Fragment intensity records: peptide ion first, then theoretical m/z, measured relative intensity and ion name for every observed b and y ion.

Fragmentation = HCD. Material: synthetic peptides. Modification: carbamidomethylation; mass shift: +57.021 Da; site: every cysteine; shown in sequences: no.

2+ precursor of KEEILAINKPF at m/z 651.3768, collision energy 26
258.145	5	b2
263.139	100	y2
387.187	5	b3
391.234	7	y3
500.271	10	b4
505.277	9	y4
568.837	11	b10++
613.356	14	b5
618.361	9	y5
684.393	17	b6
689.398	15	y6
797.477	19	b7
802.482	11	y7
911.520	10	b8
915.566	3	y8
1039.615	31	b9
1044.609	7	y9
1173.651	6	y10

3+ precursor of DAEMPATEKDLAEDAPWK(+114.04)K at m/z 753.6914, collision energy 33
147.113	7	y1
187.071	69	b2
316.114	100	b3
336.695	10	y4++
389.251	25	y2
447.154	4	b4
575.330	10	y3
586.309	1	y9++
601.274	2	b11++
672.383	50	y4
707.870	2	y11++
743.420	26	y5
772.391	2	y12++
822.915	6	y13++
858.447	17	y6
906.960	32	y15++
972.480	5	y16++
987.489	11	y7
1058.526	12	y8
1072.520	3	y18++
1088.456	4	b10
1171.611	6	y9
1201.541	2	b11
1272.578	2	b12
1286.638	9	y10
1414.733	2	y11

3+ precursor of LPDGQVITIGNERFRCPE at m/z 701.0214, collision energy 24
148.060	32	y1
211.144	21	b2
245.113	32	y2
326.171	16	b3
383.193	11	b4
497.232	11	y7++
511.251	16	b5
582.764	11	y9++
610.320	16	b6
639.306	11	y10++
689.830	47	y11++
746.372	95	y12++
795.906	58	y13++
859.936	16	y14++
888.446	58	y15++
928.975	11	b16++
945.960	100	y16++
977.502	16	b17++
994.486	58	y17++

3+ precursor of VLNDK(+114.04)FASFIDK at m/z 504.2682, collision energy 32
147.113	26	y1
213.160	45	b2
261.650	2	y4++
262.140	78	y2
305.166	2	y5++
327.203	6	b3
375.224	46	y3
414.219	2	y7++
442.230	9	b4
522.292	38	y4
535.287	16	y8++
592.801	25	y9++
609.324	100	y5
649.822	18	y10++
680.361	95	y6
684.367	8	b5
706.364	11	y11++
827.430	69	y7
831.436	4	b6
902.473	1	b7
1069.568	8	y8
1184.595	6	y9

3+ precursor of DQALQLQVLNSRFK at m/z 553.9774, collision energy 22
244.093	26	b2
315.130	9	b3
428.214	2	b4
496.288	2	y8++
552.830	8	y9++
616.859	21	y10++
651.357	1	y5
673.401	33	y11++
708.920	100	y12++
764.441	4	y6

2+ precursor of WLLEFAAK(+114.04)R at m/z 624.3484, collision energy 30
175.119	5	y1
300.171	47	b2
353.703	2	y5++
413.255	8	b3
417.257	4	y2
474.767	3	y7++
488.294	12	y3
531.309	1	y8++
542.297	5	b4
559.331	24	y4
689.366	2	b5
706.399	46	y5
835.442	53	y6
948.526	100	y7
1061.610	15	y8

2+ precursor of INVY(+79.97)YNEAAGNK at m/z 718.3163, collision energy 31
147.113	7	y1
228.134	100	b2
261.156	7	y2
318.177	28	y3
327.203	13	b3
389.214	30	y4
460.251	28	y5
570.232	9	b4
589.294	15	y6
604.753	25	y10++
661.774	6	y11++
703.337	29	y7
733.296	1	b5
866.400	70	y8
976.381	3	b7
1109.430	84	y9
1208.498	44	y10
1322.541	10	y11

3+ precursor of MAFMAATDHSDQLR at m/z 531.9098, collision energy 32
175.119	16	y1
203.085	56	b2
288.203	28	y2
350.153	43	b3
378.193	14	y6++
435.707	7	y7++
486.231	21	y8++
521.749	41	y9++
557.268	100	y10++
618.321	25	y5
622.788	72	y11++
696.322	67	y12++
731.841	38	y13++
755.379	28	y6
870.406	18	y7
971.454	24	y8
1042.491	18	y9
1113.528	21	y10
1244.569	4	y11

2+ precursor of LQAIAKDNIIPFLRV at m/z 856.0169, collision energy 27
242.150	29	b2
274.187	7	y2
313.187	64	b3
426.271	21	b4
497.308	14	b5
631.393	100	y5
643.385	7	y11++
699.927	14	y12++
735.446	43	y13++
740.430	14	b7
744.477	21	y6
797.477	14	b14++
799.475	7	y14++
967.557	14	b9
971.604	21	y8
1080.641	36	b10
1086.631	43	y9
1214.726	29	y10
1285.763	43	y11
1398.847	7	y12
1469.884	14	y13

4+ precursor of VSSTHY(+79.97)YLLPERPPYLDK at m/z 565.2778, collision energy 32
147.113	17	y1
187.108	9	b2
262.140	18	y2
372.201	8	y9+++
375.224	5	y3
444.751	3	y7++
557.798	76	y9++
614.340	13	y10++
628.641	25	y14+++
635.340	3	y5
662.324	17	y15+++
691.334	36	y16+++
720.345	100	y17+++
732.393	8	y6
752.414	4	y12++
755.276	3	b6
873.929	9	y13++
942.440	4	b15++
1017.536	3	y8
1031.423	12	b8
1114.589	20	y9